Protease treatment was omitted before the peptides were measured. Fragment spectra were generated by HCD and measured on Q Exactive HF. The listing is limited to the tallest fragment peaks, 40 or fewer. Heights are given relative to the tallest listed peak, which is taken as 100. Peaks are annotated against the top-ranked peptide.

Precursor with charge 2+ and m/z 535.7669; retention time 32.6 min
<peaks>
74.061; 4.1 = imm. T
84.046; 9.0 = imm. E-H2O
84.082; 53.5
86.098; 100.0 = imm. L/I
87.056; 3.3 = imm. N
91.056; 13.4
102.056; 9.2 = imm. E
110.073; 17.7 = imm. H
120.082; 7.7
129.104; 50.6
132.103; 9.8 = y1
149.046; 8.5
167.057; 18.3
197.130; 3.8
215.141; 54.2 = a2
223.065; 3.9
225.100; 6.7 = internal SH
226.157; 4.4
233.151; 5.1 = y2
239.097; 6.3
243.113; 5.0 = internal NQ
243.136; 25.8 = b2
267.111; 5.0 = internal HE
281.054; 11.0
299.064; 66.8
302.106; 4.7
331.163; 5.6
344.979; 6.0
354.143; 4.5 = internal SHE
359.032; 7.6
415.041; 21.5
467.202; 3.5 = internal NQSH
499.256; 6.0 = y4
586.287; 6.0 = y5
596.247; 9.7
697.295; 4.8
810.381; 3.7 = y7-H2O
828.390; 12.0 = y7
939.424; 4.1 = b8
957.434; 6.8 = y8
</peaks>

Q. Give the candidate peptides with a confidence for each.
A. LENQSHETL
Certainty: very strong
Lower-ranked matches: none in contention

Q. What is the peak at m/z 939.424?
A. m/z 939.424 corresponds to b8, i.e. the first 8 residues (LENQSHET), charge 1+.